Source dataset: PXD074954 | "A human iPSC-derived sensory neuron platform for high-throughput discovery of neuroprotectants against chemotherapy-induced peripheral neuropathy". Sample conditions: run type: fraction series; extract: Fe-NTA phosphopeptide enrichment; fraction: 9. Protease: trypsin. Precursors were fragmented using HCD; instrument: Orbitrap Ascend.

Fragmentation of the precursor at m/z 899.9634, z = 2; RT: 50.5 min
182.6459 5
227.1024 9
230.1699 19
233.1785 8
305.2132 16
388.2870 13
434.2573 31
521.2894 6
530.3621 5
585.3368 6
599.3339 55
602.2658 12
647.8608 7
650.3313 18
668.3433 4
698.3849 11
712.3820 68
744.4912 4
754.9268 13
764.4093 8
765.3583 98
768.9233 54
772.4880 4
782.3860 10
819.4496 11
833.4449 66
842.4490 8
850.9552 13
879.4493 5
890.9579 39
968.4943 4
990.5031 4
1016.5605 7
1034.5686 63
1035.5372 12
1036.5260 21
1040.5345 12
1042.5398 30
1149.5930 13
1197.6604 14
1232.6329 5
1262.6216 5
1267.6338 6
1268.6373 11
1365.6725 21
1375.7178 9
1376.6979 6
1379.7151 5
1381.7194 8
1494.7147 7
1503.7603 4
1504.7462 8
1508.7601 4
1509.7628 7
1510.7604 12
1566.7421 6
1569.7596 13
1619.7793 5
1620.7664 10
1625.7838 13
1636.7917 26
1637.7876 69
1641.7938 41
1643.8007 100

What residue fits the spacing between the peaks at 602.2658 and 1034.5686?
They sit 432.3028 apart, and that matches lysine (K) with a TMTpro tag (residue mass 432.3021).

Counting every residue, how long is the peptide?
10 residues in total.

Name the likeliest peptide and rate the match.
[+304.2071]-ESEDK[+304.2071]PEIED, 99%

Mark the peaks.
765.36: b4
712.38: b7^2
833.44: b9^2
1034.57: y6
599.33: b5^2
768.92: b8^2
890.96: precursor-18^2
434.26: b1
1365.67: y9
650.33: b3
305.21: tag ion
1197.66: b5
1149.59: y7
602.27: y5
227.10: internal PE
764.41: internal SEDK[+304.2071]
647.86: b6^2
1016.56: y6-18
521.29: b2
530.36: internal K[+304.2071]P
772.49: internal K[+304.2071]PEI

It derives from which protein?
Heat shock protein HSP 90-alpha (HSP90AA1, P07900), residues 251 to 260.